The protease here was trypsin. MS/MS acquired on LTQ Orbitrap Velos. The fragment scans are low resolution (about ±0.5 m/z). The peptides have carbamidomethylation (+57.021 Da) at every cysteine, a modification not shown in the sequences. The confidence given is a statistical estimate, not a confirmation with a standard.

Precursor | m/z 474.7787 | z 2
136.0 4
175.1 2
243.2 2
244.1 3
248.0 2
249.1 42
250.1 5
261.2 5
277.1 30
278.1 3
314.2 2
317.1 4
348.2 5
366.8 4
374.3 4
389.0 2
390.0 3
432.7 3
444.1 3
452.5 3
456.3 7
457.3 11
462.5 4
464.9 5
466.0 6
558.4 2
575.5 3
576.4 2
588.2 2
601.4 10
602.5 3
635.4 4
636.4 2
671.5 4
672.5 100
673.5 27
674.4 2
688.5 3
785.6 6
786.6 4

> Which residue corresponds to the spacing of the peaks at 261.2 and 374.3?
Difference 113.1, in line with leucine or isoleucine (L/I) (residue mass 113.1).

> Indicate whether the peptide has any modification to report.
No, none to report.

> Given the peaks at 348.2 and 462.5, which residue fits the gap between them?
The step is 114.3; asparagine (N) has residue mass 114.0 and matches it.

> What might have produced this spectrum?
YLANLLNK (prob. 0.99)

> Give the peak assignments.
672.5 [y6]; 249.1 [a2]; 277.1 [b2]; 673.5 [y6 M+1]; 601.4 [y5]; 466.0 [prec-H2O(2+)]; 261.2 [y2]; 348.2 [b3]; 671.5 [b6-NH3]; 374.3 [y3]; 462.5 [b4]; 575.5 [b5]; 688.5 [b6]; 602.5 [y5 M+1]; 558.4 [b5-NH3]; 243.2 [y2-H2O]

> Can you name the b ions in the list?
b2, b3, b4, b5 and b6.